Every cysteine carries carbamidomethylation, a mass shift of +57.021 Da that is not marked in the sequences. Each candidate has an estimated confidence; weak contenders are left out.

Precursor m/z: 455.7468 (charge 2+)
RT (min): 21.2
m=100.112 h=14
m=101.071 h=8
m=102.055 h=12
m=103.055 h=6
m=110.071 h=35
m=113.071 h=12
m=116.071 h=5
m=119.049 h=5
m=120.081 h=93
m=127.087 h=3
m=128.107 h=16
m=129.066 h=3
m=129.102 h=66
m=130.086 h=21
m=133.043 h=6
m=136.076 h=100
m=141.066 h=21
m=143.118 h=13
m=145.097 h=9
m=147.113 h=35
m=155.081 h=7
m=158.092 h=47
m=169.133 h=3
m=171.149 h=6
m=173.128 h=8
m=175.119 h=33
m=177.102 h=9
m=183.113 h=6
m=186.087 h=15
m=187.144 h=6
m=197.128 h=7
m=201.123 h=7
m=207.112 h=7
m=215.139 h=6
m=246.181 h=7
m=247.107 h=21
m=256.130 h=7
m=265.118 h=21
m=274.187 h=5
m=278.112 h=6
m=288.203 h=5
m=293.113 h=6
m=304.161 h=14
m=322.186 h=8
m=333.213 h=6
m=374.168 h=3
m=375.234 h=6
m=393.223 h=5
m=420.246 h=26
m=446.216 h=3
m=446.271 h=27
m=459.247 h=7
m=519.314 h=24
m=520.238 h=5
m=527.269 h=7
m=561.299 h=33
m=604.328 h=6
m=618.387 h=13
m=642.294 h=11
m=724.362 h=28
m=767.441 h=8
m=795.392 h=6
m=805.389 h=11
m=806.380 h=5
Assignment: EYVVSSVK
Conf.: 0.99
Mods: none; Elemental formula: C41H67N9O14; Calculated monoisotopic mass: 909.4807 Da; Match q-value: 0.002; Measured neutral mass: 909.479 Da
Fragment assignments:
imm Y: 136.076
y1-H2O+: 129.102
y1+: 147.113
y4+: 420.246
y5+: 519.314
a2+: 265.118
y1-NH3+: 130.086
y6+: 618.387
a1+: 102.055
y2+: 246.181
y3+: 333.213
b2+: 293.113
b3-H2O+: 374.168

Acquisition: The specimen is from Nicotiana benthamiana. Sample details: material: leaf GFP affinity capture eluate; extract: GFP-Trap pull-down, in-gel trypsin digest. Digested with trypsin. The instrument was Q Exactive.